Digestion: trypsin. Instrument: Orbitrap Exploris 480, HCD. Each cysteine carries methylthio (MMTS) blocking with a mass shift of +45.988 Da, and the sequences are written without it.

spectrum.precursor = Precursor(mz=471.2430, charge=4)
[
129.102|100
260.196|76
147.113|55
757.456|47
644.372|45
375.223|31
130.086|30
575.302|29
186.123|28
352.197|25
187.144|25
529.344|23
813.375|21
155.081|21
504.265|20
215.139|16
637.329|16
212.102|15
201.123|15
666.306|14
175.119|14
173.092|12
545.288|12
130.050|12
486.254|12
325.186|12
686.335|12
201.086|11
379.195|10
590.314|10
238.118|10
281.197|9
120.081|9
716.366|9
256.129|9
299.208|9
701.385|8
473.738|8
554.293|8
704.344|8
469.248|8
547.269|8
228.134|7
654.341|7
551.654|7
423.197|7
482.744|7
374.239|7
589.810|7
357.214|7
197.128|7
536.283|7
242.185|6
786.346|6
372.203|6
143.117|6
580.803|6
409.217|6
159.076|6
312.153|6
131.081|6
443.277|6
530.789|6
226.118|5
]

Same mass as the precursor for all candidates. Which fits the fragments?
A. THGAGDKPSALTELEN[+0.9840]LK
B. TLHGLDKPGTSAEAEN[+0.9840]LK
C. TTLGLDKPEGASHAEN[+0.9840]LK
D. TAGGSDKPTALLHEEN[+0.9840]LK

Option: B; peptide: TLHGLDKPGTSAEAEN[+0.9840]LK. Matched b and y ions by option: 4 for A, 12 for B, 6 for C and 5 for D.

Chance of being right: 98%
Interpreted peaks: 129.102: y1-H2O | 260.196: y2 | 147.113: y1 | 375.223: y3 | 130.086: y1-NH3 | 575.302: y5 | 352.197: b3 | 187.144: a2 | 155.081: internal-PG | 504.265: y4 | 215.139: b2 | 637.329: b6 | 173.092: internal-AE-CO | 545.288: b11-H2O++ | 486.254: y4-H2O | 686.335: y6-H2O | 201.086: internal-AE | 238.118: internal-PGT-H2O | 256.129: internal-PGT | 554.293: b11++ | 704.344: y6 | 423.197: y8-NH3++ | 589.810: b12++ | 357.214: y3-H2O | 197.128: b2-H2O | 242.185: y2-H2O | 580.803: b12-H2O++ | 409.217: b4 | 159.076: internal-GT | 131.081: internal-GT-CO